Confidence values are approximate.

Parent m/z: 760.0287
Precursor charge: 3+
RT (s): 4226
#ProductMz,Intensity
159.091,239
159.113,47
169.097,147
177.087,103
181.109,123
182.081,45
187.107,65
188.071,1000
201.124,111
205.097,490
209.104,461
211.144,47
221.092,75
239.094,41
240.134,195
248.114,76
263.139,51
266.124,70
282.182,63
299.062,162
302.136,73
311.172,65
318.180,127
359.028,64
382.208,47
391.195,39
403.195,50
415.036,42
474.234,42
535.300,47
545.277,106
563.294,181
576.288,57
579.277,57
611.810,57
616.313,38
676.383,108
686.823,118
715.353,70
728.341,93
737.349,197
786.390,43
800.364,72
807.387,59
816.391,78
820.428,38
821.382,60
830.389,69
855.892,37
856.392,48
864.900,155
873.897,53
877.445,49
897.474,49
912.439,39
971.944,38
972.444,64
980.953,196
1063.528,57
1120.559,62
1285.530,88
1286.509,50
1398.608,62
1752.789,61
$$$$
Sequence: HAGPTVIGSGWGHDTWSVDLW [0.99]
PTMs: none
Calculated monoisotopic mass: 2277.0603 Da
Precursor mass error: +1.7 ppm
Explained intensity: 55%
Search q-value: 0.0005
Source protein: Cuticle protein 16.5 (HERILL_LOCUS4016, A0A7R8YQW3)
Location: 216-236
Measured neutral mass: 2277.064 Da
Interpreted peaks: imm. W (159.091), int(SV-CO) (159.113), int(SV-H2O) (169.097), a2 (181.109), int(SV) (187.107), int(TV) (201.124), y1 (205.097), b2 (209.104), b3-H2O (248.114), b3 (266.124), int(SVD) (302.136), y2 (318.180), int(TWSV) (474.234), a6 (535.300), b6-H2O (545.277), b6 (563.294), b7 (676.383), b14^2 (686.823), b15-H2O^2 (728.341), b15^2 (737.349), b9 (820.428), b16-H2O^2 (821.382), b16^2 (830.389), b17-H2O^2 (864.900), b17^2 (873.897), b10 (877.445), b19-H2O^2 (971.944), b19-H2O^2 M+1 (972.444), b19^2 (980.953), b11 (1063.528), b12 (1120.559)

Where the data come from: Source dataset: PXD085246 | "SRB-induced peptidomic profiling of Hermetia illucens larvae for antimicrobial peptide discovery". The sample under study is from Hermetia illucens. Sample conditions: material: whole larvae; time: fifth-instar larvae, 24 h after challenge; treatment: untreated control; extract: 8 M urea lysate, ultrafiltration filtrate (peptides). The spectra come from peptides that were not subjected to protease digestion. The peptide ions were fragmented by HCD; the mass spectrometer was Q Exactive HF-X.